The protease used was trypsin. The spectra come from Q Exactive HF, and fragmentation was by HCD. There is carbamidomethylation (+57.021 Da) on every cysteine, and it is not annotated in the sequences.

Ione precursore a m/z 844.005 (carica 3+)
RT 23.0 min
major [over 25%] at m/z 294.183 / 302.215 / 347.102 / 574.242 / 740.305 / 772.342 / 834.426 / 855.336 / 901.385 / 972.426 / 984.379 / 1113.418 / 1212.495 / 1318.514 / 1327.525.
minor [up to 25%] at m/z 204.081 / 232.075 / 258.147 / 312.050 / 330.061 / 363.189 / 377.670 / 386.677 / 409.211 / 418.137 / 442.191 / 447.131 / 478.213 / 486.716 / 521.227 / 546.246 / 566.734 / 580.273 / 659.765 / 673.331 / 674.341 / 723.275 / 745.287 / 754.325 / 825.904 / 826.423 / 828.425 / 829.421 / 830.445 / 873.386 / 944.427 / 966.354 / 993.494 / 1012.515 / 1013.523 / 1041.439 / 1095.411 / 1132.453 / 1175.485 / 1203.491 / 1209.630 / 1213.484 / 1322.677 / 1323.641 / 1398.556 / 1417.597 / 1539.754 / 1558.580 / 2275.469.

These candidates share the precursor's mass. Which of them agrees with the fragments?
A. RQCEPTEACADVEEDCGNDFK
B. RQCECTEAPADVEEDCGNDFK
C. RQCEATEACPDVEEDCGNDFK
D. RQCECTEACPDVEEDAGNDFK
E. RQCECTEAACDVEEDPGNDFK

Candidate A.

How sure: 99%
Marked peaks: 204.081: int(AC-28), 232.075: int(AC), 294.183: y(2), 347.102: int(CAD), 377.670: b(6)-18^2, 386.677: b(6)^2, 409.211: y(3), 442.191: b(7)-18^2, 447.131: int(DCGN), 486.716: b(8)^2, 546.246: a(4), 566.734: b(9)^2, 574.242: b(4), 580.273: y(5), 659.765: b(11)^2, 723.275: y(6)-17, 740.305: y(6), 754.325: b(6)-18, 772.342: b(6), 855.336: y(7), 901.385: b(7), 944.427: a(8), 966.354: y(8)-18, 972.426: b(8), 984.379: y(8), 1095.411: y(9)-18, 1113.418: y(9), 1132.453: b(9), 1203.491: b(10), 1212.495: y(10), 1318.514: b(11), 1327.525: y(11), 1398.556: y(12), 1417.597: b(12), 1558.580: y(13)